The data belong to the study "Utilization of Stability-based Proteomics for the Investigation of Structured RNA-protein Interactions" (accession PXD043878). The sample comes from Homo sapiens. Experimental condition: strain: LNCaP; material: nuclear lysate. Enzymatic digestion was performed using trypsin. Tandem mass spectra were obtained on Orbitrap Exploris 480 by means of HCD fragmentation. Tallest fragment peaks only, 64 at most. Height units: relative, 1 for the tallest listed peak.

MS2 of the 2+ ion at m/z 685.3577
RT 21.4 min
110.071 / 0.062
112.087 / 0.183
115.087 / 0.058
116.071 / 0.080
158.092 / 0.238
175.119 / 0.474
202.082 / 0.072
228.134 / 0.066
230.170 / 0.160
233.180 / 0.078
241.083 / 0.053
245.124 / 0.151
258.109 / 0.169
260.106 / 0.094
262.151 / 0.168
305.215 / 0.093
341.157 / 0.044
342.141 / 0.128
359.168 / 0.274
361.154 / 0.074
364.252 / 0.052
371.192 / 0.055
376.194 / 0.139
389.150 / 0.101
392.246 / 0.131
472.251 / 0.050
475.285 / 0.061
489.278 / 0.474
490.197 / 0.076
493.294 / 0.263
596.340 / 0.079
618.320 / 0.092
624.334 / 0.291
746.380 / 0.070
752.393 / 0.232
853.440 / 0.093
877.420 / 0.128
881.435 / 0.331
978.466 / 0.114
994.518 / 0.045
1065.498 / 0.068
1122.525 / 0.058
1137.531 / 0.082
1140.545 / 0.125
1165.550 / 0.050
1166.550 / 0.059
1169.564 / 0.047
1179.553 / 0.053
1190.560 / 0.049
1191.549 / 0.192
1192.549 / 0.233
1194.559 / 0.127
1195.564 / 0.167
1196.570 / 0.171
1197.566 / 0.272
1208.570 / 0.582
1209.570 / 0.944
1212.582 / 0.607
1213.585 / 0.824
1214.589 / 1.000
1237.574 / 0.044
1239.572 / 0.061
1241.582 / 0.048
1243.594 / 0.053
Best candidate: [TMTpro]-STMQELNSR
Chance of being right: 99%
Lower-ranked matches: nothing close
Modified residues: a TMTpro tag on the N-terminus
Monoisotopic mass: 1368.6992 Da
Intensity explained: 39%
Bonds covered: 8 of 8
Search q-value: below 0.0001
Neutral mass: 1368.701 Da
Peak labels:
* 489.278 = y4
* 175.119 = y1
* 881.435 = b5
* 624.334 = b3
* 359.168 = y3-NH3
* 493.294 = b2
* 158.092 = y1-NH3
* 752.393 = b4
* 112.087 = immonium R-NH3
* 262.151 = y2
* 245.124 = y2-NH3
* 376.194 = y3
* 392.246 = b1
* 877.420 = y7
* 978.466 = y8
* 389.150 = internal MQE
* 853.440 = a5
* 305.215 = whole tag
* 618.320 = y5
* 596.340 = a3
* 490.197 = internal TMQE
* 361.154 = internal TMQ
* 746.380 = y6
* 475.285 = b2-H2O
* 371.192 = internal QEL
* 364.252 = a1
* 472.251 = y4-NH3
* 994.518 = b6